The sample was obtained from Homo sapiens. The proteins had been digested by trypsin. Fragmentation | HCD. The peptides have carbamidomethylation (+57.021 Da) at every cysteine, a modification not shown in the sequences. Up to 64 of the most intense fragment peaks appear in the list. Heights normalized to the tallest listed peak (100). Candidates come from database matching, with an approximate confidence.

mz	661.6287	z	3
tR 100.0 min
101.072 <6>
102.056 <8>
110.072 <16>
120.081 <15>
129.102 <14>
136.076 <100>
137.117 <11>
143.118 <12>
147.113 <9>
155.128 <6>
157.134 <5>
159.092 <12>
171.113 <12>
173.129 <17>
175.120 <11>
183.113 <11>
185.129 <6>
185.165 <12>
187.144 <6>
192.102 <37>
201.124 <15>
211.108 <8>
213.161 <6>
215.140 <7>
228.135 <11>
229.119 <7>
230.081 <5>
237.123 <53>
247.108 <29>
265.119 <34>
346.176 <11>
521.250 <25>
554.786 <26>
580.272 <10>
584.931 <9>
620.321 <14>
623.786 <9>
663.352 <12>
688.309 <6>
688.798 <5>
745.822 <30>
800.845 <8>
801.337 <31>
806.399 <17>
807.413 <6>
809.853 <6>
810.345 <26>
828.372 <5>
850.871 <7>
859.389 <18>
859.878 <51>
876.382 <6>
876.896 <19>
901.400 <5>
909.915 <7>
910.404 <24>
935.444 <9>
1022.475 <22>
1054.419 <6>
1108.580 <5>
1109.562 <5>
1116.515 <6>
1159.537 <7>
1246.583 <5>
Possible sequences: {"YTVQ(+0.98)DESHSEWVSCVR": 0.90, "YTVQDESHSEWVSCVR via the M+1 peak": 0.10}
The extra dalton could be deamidation or an isotope peak.
Mods: deamidation on Q4; Formula: C84H123N23O31S; Mass error: +8.4 ppm; Cleavages seen: 13 of 15; Taxon: Homo sapiens; Precursor neutral mass: 1981.864 Da; Order taken from the database: S13-V15
Explained peaks for the first candidate: 102.06 E immonium, 110.07 H immonium, 136.08 Y immonium, 159.09 W immonium, 173.13 int(TV-CO), 175.12 y1, 183.11 int(TV-H2O), 201.12 int(TV), 229.12 int(VQ(+0.98)), 237.12 a2, 247.11 b2-H2O, 265.12 b2, 346.18 b3-H2O, 521.25 y4, 580.27 y9(2+), 620.32 y5, 623.79 y10(2+), 688.31 y11(2+), 745.82 y12(2+), 801.34 y13-H2O(2+), 806.40 y6, 810.35 y13(2+), 850.87 y14-H2O(2+), 859.88 y14(2+), 901.40 y15-H2O(2+), 910.40 y15(2+), 935.44 y7, 1022.48 y8, 1159.54 y9